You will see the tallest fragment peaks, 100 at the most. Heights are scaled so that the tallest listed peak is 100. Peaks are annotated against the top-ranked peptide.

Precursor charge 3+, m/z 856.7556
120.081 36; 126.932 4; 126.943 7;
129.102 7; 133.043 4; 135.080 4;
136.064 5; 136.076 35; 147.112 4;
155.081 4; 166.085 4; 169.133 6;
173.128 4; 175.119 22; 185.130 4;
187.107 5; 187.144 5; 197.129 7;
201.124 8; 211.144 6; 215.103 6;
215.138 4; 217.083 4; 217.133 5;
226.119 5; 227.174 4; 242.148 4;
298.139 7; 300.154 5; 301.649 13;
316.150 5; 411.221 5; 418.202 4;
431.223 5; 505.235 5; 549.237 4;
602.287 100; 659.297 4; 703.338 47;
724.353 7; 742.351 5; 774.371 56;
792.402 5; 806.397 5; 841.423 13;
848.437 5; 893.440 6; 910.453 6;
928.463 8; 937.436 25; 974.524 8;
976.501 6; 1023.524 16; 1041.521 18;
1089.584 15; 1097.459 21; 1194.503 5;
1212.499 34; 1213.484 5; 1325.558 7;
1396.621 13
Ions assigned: 133.043 -> Imm-C(cam), 136.076 -> Imm-Y, 173.128 -> LS-CO internal, 175.119 -> y(1), 185.130 -> LA internal, 187.107 -> a(2), 187.144 -> TI-CO internal, 197.129 -> TI-H2O internal, 201.124 -> LS internal, 215.103 -> b(2), 215.138 -> TI internal, 217.083 -> DT internal, 227.174 -> IL internal, 298.139 -> b(3)-H2O, 300.154 -> ALD internal, 301.649 -> y(5)(2+), 316.150 -> b(3), 411.221 -> b(4)-H2O, 418.202 -> y(3), 505.235 -> y(4), 549.237 -> y(9)(2+), 602.287 -> y(5), 703.338 -> y(6), 774.371 -> y(7), 841.423 -> b(8)-H2O, 928.463 -> b(9)-H2O, 937.436 -> y(8), 1097.459 -> y(9), 1212.499 -> y(10), 1396.621 -> y(12)
Potential peptides:
1) VDTIDTTLSILALDC[Carbamidomethyl]YATPSQDR 99%
Modified residues: carbamidomethylation on C15
Elemental formula: C109H178N28O41S
Calculated mass: 2567.2425 Da
Matched intensity: 68%
Bonds covered: 12 of 22
Observed mass: 2567.245 Da
Order taken from the database: V1-D2, I4-L11, A12-L13, Q21-D22

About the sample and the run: Cleavage enzyme: trypsin. The spectra were recorded with HCD fragmentation.